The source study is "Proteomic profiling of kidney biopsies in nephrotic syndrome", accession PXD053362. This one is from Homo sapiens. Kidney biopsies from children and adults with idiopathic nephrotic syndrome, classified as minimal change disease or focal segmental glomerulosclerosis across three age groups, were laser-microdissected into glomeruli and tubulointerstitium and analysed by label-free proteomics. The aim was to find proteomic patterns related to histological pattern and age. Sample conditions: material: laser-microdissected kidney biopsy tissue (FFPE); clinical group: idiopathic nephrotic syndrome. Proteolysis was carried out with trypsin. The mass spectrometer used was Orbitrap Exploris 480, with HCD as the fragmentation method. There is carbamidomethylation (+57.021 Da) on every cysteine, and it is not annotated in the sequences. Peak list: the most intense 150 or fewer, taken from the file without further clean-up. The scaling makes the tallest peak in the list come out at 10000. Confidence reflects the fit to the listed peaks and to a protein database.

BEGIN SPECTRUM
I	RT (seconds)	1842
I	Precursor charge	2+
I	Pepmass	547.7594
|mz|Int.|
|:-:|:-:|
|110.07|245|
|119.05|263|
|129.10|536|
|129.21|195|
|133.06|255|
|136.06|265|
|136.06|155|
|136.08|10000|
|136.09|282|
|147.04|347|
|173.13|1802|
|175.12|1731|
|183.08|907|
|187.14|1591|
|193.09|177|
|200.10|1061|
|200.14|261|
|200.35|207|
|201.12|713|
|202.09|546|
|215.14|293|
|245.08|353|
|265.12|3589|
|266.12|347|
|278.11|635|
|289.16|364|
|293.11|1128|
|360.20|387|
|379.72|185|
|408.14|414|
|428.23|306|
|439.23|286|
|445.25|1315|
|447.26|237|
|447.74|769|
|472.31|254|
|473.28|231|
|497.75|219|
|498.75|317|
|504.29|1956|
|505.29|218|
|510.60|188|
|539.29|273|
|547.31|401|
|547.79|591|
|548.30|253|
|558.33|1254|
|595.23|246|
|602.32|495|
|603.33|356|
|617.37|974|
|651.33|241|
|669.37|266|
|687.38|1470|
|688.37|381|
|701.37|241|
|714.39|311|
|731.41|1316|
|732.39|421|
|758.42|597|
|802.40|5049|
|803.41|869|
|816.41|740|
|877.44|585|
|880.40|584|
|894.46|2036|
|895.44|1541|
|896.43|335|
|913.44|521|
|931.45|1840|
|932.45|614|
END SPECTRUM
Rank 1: YEDEINK[+27.9949]R
Chance of being right: 90%
Close rivals: -
Modifications: formylation on K7 | Explained intensity: 50%
Peak labels: 136.08 imm(Y); 802.40 y6; 265.12 a2; 931.45 y7; 175.12 y1; 687.38 y5; 445.25 y3; 558.33 y4; 293.11 b2; 932.45 y7 isotope; 913.44 y7-H2O; 408.14 b3; 245.08 internal-ED; 266.12 a2 isotope; 428.23 y3-NH3; 669.37 y5-H2O